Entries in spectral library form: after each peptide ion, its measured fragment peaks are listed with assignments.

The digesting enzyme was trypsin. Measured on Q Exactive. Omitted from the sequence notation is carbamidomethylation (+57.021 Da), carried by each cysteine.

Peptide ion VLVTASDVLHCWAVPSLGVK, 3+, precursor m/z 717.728
[185.164,1000] "a2"
[213.158,937] "b2"
[600.367,785] "y6"
[920.969,276] "y17++ iso1"
[920.468,214] "y17++"
[1240.573,201]
[970.503,201] "y18++ iso1"
[303.201,191] "y3"
[1116.583,187] "y10"
[1253.642,162] "y11"
[970.007,138] "y18++"
[770.471,117] "y8"
[956.552,115] "y9"
[355.195,114] "internal AVPS"
[201.122,113] "internal VT"
[699.436,112] "y7"
[1340.641,112]
[1339.641,99]
[173.127,86] "internal VT-CO"
[869.946,84] "y16++"
[474.217,83]
[1242.566,81]
[1141.500,78]
[627.323,78] "y11++"
[161.091,69]
[416.284,69] "y4"
[454.265,68] "internal PSLGV"
[1367.722,68] "y12 iso1"
[1366.724,67] "y12"
[254.149,66]
[834.928,65] "y15++ iso1"
[654.273,65]
[375.151,63] "internal TASD"
[312.225,61] "b3"
[456.206,59]
[183.112,59] "internal VT-H2O"
[175.118,58]
[983.450,56]
[823.430,55]
[298.095,53] "internal HC"
[185.091,53] "internal PS"
[587.294,51]
[503.315,51] "y5"
[1139.525,51]
[834.428,49] "y15++"
[173.091,48] "internal TA"
[426.269,48]
[1223.541,47]
[418.152,46] "internal CWA"
[246.179,45] "y2"
[569.292,45]
[724.356,44]
[233.164,44]
[1109.437,42]
[767.363,41]
[1068.494,41]
[1222.536,39]
[1070.472,38]
[280.164,38]
[261.157,37]
[884.389,36]
[1045.440,36]
[302.133,34] "internal SDV"
[314.205,33] "internal LVT"
Probability correct: 99%

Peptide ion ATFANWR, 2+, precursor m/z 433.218
[546.276,1000] "y4"
[693.341,943] "y5"
[475.240,399] "y3"
[221.128,232] "internal TF-CO"
[175.118,214] "y1"
[173.091,159] "b2"
[191.117,115] "internal FA-CO"
[361.198,113] "y2"
[344.170,105] "y2-NH3"
[751.395,102]
[385.254,100]
[171.112,99]
[310.175,89]
[284.195,84]
[458.213,81] "y3-NH3"
[231.112,79] "internal TF-H2O"
[302.149,78] "b3-H2O"
[219.112,78] "internal FA"
[185.128,70]
[794.390,70] "y6"
[428.224,64]
[159.091,64] "immonium W"
[693.423,59]
[249.122,58] "internal TF"
[508.313,56]
[158.092,55] "y1-NH3"
[692.426,52]
[676.319,51] "y5-NH3"
[529.252,48] "y4-NH3"
[766.373,46]
[155.081,46] "b2-H2O"
[260.196,43]
[734.370,42]
[273.134,42] "internal NW-CO"
[804.376,42]
[361.245,42]
[288.201,41]
[333.151,41]
[409.242,40]
[301.129,37] "internal NW"
[244.092,34]
[201.123,34]
[157.133,34]
[410.255,32]
[203.117,31]
[327.142,31]
[441.188,31]
[186.088,30] "internal AN"
[210.949,29]
[204.135,29]
[637.358,28]
[183.112,28]
[679.333,26]
[622.399,26]
[183.148,25]
[384.267,24]
[770.417,24]
[228.135,24]
[498.338,24]
[259.109,23]
[320.163,23] "b3"
[187.145,23]
[685.321,22]
[383.266,22]
Probability correct: 99%

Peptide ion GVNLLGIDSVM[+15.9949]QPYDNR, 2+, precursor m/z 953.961
[1130.640,1000]
[599.373,666]
[334.138,458]
[271.138,324] "b3"
[1087.517,290]
[175.118,258] "y1"
[1459.707,214] "y13-CH4SO"
[1410.625,212] "y12"
[771.362,192]
[289.159,188] "y2"
[1346.630,183] "y12-CH4SO"
[664.296,183] "y5"
[384.223,177] "b4"
[1411.605,175]
[201.122,170]
[1240.536,158] "y10"
[532.270,158]
[759.246,156]
[389.237,156]
[219.111,151]
[1016.476,147]
[228.133,133]
[757.386,132]
[229.117,130]
[523.283,129]
[760.234,126]
[1289.611,125] "y11-CH4SO"
[1458.704,125]
[1186.573,124]
[419.190,122]
[191.116,122]
[356.226,120] "a4"
[594.320,118]
[660.180,118]
[258.143,113]
[1176.521,113] "y10-CH4SO"
[310.174,111]
[777.260,110]
[643.155,109]
[341.090,107]
[712.458,106]
[1290.655,105]
[389.121,104]
[372.096,103]
[211.143,102]
[1177.547,101]
[216.096,100]
[1523.722,97] "y13"
[1125.503,96] "y9"
[183.149,91]
[200.138,64]
[275.079,62]
[276.155,61]
[661.166,60]
[185.163,59]
[1172.611,59]
[742.408,59]
[244.164,59]
[240.132,57]
[1287.610,57]
[171.112,57]
[226.117,56]
[243.132,56]
[679.326,56]
Probability correct: 90%